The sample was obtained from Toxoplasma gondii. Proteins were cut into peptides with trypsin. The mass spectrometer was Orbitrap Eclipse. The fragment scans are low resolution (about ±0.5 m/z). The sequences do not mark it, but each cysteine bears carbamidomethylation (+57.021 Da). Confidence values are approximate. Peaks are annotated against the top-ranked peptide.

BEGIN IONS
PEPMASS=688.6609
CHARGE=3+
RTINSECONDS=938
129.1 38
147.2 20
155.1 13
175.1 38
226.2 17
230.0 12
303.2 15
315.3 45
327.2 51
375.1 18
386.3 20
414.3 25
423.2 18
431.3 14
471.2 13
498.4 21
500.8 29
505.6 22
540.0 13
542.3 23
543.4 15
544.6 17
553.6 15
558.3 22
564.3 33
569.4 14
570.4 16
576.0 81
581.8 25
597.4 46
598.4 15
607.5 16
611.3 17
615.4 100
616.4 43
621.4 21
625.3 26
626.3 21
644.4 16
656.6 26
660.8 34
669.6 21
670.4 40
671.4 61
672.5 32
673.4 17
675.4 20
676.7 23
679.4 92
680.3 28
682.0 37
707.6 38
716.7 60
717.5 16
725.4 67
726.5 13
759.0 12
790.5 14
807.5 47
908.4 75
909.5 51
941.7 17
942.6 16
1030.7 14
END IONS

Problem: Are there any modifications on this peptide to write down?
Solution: Modifications to report: none.

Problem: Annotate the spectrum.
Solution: 147.2 y1 +K; 303.2 y3 +GV; 564.3 y5 +TC; 679.4 y6 +D; 807.5 y7 +Q; 908.4 y8 +T; 725.4 y14^2; 230.0 b2 +KT; 615.4 b6; 471.2 b10^2; 129.1 y1-H2O; 498.4 b5-H2O; 597.4 b6-H2O; 616.4 b6 13C; 680.3 y6 13C; 909.5 y8 13C

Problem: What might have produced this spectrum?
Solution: KTQGTVPGGDSQTQDTCGVK
Est. probability: 99%

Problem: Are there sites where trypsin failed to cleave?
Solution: Yes, 1: after K1.

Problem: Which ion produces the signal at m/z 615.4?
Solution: m/z 615.4 is identified as b6, representing the first 6 residues (KTQGTV), charge 1+.

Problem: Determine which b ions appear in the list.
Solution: b2, b6 and b10.

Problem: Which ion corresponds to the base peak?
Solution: That's b6 at m/z 615.4, in other words the first 6 residues (KTQGTV), charge 1+.